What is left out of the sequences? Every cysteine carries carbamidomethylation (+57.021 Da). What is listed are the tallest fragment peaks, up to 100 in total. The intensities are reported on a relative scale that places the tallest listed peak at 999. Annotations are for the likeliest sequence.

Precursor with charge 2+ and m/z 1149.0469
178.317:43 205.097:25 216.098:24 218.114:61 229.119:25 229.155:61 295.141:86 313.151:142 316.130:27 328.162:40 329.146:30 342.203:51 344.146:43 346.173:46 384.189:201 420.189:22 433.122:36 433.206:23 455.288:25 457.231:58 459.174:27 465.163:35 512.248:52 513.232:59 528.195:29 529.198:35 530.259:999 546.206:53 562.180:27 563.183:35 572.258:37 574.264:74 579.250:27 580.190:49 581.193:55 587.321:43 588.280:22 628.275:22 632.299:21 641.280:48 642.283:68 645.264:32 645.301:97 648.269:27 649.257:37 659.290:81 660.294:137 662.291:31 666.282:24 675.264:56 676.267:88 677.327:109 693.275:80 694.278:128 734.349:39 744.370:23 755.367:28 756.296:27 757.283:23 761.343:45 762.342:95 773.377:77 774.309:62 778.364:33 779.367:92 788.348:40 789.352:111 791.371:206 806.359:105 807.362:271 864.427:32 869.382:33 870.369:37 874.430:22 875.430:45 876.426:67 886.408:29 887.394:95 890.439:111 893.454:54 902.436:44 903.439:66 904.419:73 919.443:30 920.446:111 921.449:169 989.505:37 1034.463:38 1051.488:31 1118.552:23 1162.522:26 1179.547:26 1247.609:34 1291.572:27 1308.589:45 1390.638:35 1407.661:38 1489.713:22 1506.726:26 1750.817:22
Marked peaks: y2 218.11; y3 346.17; y4 433.21; y5 530.26; y6 677.33; y7 734.35; y8 791.37; y9 890.44; y10 989.51; y11 1118.55; b2 205.10; b4 420.19; b6 662.29; b8 904.42; b9 1051.49; b10 1179.55; b11 1308.59; b12 1407.66; b13 1506.73; y3-H2O 328.16; y3-NH3 329.15; y5-H2O 512.25; y5-NH3 513.23; b6-NH3 645.26; b7-NH3 774.31; b8-H2O 886.41; b8-NH3 887.39; b9-NH3 1034.46; b10-NH3 1162.52; b11-NH3 1291.57; b12-NH3 1390.64; b13-NH3 1489.71; b16-NH3 1750.82; a8 876.43; int(NT) 216.10; int(EV) 229.12; int(PSQ-H2O) 295.14; int(PSQ) 313.15; int(PSQA) 384.19
Sequence: GFNTNQEIFQEVVGGFPSQAQ (99%)
Modified residues: none | Chemical formula: C102H149N27O34 | Monoisotopic mass: 2296.0760 Da | Bonds covered: 15 of 20 | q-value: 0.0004 | Species: Homo sapiens | Specificity: one end was not made by the enzyme | Residues the ladder does not order: G1-F2, N3-T4, N5-Q6, E7-I8, A20-Q21

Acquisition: Sampled organism(s): Homo sapiens. Sample conditions: method: Orbitrap Fusion Lumos, chymotrypsin digest, EThcD. Cleavage enzyme: chymotrypsin. MS2 fragmentation method: HCD.